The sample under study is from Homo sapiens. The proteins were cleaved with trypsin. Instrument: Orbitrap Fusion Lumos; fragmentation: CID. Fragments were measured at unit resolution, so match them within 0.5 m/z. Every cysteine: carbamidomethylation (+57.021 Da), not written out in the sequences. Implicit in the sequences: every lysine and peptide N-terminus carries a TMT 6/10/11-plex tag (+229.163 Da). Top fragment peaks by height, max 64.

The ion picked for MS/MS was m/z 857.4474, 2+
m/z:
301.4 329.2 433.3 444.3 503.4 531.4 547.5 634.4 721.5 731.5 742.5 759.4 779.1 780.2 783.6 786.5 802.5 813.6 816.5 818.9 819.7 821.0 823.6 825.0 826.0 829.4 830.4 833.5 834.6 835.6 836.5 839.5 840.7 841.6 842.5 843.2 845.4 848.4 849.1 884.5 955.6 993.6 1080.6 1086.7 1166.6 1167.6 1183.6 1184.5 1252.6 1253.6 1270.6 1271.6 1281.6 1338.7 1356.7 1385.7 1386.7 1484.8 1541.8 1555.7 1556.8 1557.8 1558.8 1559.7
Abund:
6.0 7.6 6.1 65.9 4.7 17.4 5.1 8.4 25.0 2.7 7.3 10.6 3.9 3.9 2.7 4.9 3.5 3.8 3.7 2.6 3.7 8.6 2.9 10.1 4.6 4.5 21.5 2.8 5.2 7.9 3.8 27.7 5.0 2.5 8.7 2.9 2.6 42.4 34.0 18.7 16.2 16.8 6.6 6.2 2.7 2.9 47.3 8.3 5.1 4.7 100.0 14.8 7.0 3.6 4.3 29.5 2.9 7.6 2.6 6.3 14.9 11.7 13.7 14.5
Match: VDSPMAYSSNGK (prob. 0.99)
PTMs: only the fixed ones; Calculated monoisotopic mass: 1712.8809 Da; Mass error: -0.4 ppm; Backbone bonds with an ion: 11 of 11; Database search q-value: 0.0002; Measured neutral mass: 1712.880 Da; Stretches of unproven order: none
Labelled peaks: y2 (433.3), y3 (547.5), y4 (634.4), y5 (721.5), y6 (884.5), y7 (955.6), y8 (1086.7), y9 (1183.6), y10 (1270.6), y11 (1385.7), b1 (329.2), b2 (444.3), b3 (531.4), b5 (759.4), b6 (830.4), b7 (993.6), b8 (1080.6), b9 (1167.6), b10 (1281.6), b11 (1338.7), y9-NH3 (1166.6), y10-H2O (1252.6), a1 (301.4), a3 (503.4), a5 (731.5), a6 (802.5), p-H2O++ (848.4), y9 13C (1184.5), y10 13C (1271.6), y11 13C (1386.7)